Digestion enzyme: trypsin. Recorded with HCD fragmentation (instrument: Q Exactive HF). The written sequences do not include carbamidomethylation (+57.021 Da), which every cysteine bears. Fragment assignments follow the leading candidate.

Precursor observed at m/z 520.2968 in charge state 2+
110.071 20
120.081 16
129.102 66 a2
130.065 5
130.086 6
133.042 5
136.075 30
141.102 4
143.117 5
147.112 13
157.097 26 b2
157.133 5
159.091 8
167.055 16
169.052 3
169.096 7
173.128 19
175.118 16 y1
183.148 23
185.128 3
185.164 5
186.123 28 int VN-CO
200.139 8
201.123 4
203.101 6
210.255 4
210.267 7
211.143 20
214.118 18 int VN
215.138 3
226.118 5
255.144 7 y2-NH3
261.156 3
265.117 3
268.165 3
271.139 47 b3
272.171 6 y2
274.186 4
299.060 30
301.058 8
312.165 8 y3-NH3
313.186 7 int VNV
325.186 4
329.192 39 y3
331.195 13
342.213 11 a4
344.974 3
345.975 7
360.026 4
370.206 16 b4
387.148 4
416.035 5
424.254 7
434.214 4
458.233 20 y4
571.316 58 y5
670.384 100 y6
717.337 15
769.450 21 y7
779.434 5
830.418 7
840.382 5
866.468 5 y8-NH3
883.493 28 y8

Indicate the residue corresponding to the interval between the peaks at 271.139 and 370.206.
Gap: 99.067 | Match: valine (V) | Residue mass: 99.068

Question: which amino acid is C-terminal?
R (arginine).

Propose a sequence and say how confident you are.
GVNVVIEGPR
Probability: 0.99